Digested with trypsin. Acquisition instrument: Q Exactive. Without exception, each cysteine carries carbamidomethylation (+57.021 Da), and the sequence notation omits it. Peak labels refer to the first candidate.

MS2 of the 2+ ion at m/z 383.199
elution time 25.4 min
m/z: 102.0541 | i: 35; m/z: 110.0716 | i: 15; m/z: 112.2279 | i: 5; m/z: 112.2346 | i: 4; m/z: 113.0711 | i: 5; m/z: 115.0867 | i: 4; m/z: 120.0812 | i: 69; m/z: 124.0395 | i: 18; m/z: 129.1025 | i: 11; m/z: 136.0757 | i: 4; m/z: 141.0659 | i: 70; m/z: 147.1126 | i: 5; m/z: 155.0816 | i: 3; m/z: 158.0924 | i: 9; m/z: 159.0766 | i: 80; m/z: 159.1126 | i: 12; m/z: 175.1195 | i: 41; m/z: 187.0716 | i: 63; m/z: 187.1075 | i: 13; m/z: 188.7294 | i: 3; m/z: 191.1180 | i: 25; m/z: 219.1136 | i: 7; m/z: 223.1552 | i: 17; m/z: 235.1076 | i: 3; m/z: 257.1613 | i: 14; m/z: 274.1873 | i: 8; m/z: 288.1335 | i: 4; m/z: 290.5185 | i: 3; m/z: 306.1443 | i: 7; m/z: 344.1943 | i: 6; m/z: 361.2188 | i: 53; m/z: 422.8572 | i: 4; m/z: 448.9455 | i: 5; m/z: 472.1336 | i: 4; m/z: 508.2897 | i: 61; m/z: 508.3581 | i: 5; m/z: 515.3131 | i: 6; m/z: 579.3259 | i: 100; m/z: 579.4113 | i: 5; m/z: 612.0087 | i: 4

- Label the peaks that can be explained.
  579.3259 y5, 159.0766 a2, 120.0812 imm. F, 187.0716 b2, 508.2897 y4, 361.2188 y3, 175.1195 y1, 102.0541 imm. E, 191.1180 int(AF-28), 257.1613 y2-17, 187.1075 int(SV), 159.1126 int(SV-28), 158.0924 y1-17, 274.1873 y2, 219.1136 int(AF), 306.1443 int(AFS), 344.1943 y3-17, 288.1335 int(AFS-18), 235.1076 int(FS)

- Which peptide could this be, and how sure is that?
  GEAFSVR [near certain]

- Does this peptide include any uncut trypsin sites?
  No missed sites.

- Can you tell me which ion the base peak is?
  It is y5 at m/z 579.3259: the last 5 residues (AFSVR), charge 1+.